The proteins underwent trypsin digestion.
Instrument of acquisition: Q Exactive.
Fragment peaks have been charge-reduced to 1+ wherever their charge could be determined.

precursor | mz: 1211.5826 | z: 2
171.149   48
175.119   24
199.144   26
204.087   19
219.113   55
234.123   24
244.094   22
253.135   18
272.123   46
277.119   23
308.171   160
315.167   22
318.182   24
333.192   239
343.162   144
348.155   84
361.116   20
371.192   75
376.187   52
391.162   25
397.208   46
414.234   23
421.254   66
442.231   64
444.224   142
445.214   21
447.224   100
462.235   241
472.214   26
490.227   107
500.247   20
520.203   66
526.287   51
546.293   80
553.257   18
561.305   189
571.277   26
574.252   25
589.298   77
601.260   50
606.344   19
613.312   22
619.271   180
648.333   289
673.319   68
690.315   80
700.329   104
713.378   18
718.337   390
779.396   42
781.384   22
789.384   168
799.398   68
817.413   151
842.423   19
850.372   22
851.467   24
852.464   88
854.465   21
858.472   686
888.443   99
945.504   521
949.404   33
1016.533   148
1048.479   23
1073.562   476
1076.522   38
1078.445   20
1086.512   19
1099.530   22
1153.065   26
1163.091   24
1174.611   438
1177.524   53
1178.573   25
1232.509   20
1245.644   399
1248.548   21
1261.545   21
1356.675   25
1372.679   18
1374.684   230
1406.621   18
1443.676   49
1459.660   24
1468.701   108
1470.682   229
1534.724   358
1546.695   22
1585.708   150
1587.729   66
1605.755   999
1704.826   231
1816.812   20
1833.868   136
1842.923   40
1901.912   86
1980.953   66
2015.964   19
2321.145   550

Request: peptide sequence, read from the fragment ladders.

A precursor at m/z 1211.5826 with charge 2+ means a neutral mass of 2421.151 Da.

y series, C-terminal residue first, counted from water plus a proton (19.018):
y2 333.192: +314.174 = possibly K + W (order not shown)
y3 462.235: +129.043 = E
y4 561.305: +99.070 = V
y5 648.333: +87.028 = S
y7 858.472: +210.139 = possibly L/I + P (order not shown)
y8 945.504: +87.032 = S
y9 1016.533: +71.029 = A
y10 1073.562: +57.029 = G
y11 1174.611: +101.049 = T
y12 1245.644: +71.033 = A
y13 1374.684: +129.040 = E
y14 1534.724: +160.040 = C(+57.02)
y15 1605.755: +71.031 = A
y16 1704.826: +99.071 = V
y17 1833.868: +129.042 = E
y18 1980.953: +147.085 = F
Interval from the last y ion to the full peptide (MH+): 441.20 = unidentified residues

b ladder, starting at 1.007 for a proton, read from the N-terminus:
b2 199.144: +198.137 = a gap consistent with V + V
b4 371.192: +172.048 = possibly D + G (order not shown)
b5 442.231: +71.039 = A
b6 589.298: +147.067 = F
b7 718.337: +129.039 = E
b8 817.413: +99.076 = V
b9 888.443: +71.030 = A
b10 1048.479: +160.036 = C(+57.02)
b11 1177.524: +129.045 = E
b12 1248.548: +71.024 = A
b14 1406.621: +158.073 = possibly A + S, or G + T (order not shown)

That gives [198.137 Da][172.048 Da]AFEVAC[Carbamidomethyl]EATGAS[210.139 Da]SVE[314.174 Da]; these steps do not settle the rest.

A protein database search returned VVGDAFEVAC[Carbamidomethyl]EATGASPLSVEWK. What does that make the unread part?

The gap of 198.137 is VV, calculated 198.137.
The gap of 172.048 is GD, calculated 172.048.
The gap of 210.139 is PL, calculated 210.137.
The gap of 314.174 is WK, calculated 314.174.
Total: 2421.152 Da calculated, 2421.151 Da from the precursor.

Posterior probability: 99%
Fragment ions: a2 at 171.149; b2 at 199.144; internal AF at 219.113; internal GDA at 244.094; internal VGD at 272.123; internal FE at 277.119; y2 at 333.192; internal VGDA at 343.162; internal AFE at 348.155; internal AC[Carbamidomethyl]E at 361.116; b4 at 371.192; internal FEV at 376.187; internal GDAF at 391.162; a5 at 414.234; b5 at 442.231; y3-H2O at 444.224; y3-NH3 at 445.214; internal AFEV at 447.224; y3 at 462.235; internal PLSVE at 526.287; y4 at 561.305; b6 at 589.298; y5 at 648.333; b7-H2O at 700.329; b7 at 718.337; b8-H2O at 799.398; b8 at 817.413; y7 at 858.472; b9 at 888.443; y8 at 945.504; y9 at 1016.533; b10 at 1048.479; y10 at 1073.562; y11 at 1174.611; b11 at 1177.524; y12 at 1245.644; b12 at 1248.548; y13-H2O at 1356.675; y13 at 1374.684; b14 at 1406.621; b15-H2O at 1459.660; y14 at 1534.724; b16-H2O at 1546.695; y15-H2O at 1587.729; y15 at 1605.755; y16 at 1704.826; y17 at 1833.868; y18 at 1980.953